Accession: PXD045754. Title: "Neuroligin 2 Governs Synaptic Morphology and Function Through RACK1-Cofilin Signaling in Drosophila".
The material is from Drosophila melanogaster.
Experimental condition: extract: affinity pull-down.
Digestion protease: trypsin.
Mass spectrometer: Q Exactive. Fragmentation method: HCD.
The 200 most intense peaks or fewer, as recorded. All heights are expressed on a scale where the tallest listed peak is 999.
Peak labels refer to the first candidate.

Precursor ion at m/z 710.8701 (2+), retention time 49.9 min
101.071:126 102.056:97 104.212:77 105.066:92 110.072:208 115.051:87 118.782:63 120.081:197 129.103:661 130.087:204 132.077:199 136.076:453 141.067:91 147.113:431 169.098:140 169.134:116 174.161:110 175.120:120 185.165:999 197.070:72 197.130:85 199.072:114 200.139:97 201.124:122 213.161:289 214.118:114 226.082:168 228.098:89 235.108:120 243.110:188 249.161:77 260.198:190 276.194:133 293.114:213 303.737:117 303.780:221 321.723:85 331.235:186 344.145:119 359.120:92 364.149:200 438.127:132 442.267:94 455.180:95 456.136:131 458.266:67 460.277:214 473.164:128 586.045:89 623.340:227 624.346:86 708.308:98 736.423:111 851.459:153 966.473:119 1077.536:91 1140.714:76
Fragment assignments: y1 (147.113) | y2 (260.198) | y3 (331.235) | y4 (460.277) | y5 (623.340) | y6 (736.423) | y7 (851.459) | y8 (966.473) | b2 (213.161) | y1-H2O (129.103) | y1-NH3 (130.087) | y4-H2O (442.267) | a2 (185.165) | internal-DDL (344.145) | internal-QDD (359.120) | internal-YEA (364.149) | internal-NQDD (473.164) | immonium Q (101.071) | immonium E (102.056) | immonium Y (136.076) | y5 13C (624.346)
Call: IVNQDDLYEALK - confident
PTMs: none
Chemical formula: C63H101N15O22
Calculated monoisotopic mass: 1419.7246 Da
Precursor mass error: +0.8 ppm
Explained intensity: 55%
Cleavages seen: 9 of 11